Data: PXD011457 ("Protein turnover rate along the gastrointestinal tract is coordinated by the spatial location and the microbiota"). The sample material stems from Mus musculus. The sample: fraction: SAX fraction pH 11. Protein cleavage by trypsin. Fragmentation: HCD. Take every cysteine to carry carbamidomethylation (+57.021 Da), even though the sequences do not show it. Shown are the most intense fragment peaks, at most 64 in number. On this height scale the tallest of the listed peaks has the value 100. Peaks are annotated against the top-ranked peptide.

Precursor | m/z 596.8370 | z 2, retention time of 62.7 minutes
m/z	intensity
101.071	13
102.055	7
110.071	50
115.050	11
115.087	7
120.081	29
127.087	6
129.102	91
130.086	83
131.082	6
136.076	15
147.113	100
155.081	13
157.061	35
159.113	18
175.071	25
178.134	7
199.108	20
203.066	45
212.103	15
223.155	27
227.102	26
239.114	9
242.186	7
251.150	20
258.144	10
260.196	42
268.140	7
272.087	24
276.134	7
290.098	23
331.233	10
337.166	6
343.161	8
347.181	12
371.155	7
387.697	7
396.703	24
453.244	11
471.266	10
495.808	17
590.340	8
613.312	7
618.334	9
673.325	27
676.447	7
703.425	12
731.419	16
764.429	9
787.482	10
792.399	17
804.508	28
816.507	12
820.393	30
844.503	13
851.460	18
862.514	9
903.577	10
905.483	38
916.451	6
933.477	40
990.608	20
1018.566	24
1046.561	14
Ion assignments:
mz,ion
101.07,immonium Q
120.08,immonium F
129.10,y(1)-H2O
130.09,y(1)-NH3
147.11,y(1)
175.07,a(2)
203.07,b(2)
242.19,y(2)-H2O
260.20,y(2)
272.09,b(3)-H2O
290.10,b(3)
337.17,b(6)²⁺
371.16,b(4)-H2O
471.27,int SVQR
495.81,y(8)²⁺
673.33,b(6)
676.45,y(5)
787.48,y(6)-NH3
792.40,a(7)
804.51,y(6)
820.39,b(7)
903.58,y(7)
905.48,a(8)
916.45,b(8)-NH3
933.48,b(8)
990.61,y(8)
1018.57,a(9)
1046.56,b(9)
Candidates:
1. SDSVQRFLLK | 0.99
Modified residues: none; Formula: C53H89N15O16; Monoisotopic mass: 1191.6612 Da; Precursor mass error: -1.4 ppm; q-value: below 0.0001; Organism: Mus musculus; Residues the ladder does not order: S1-D2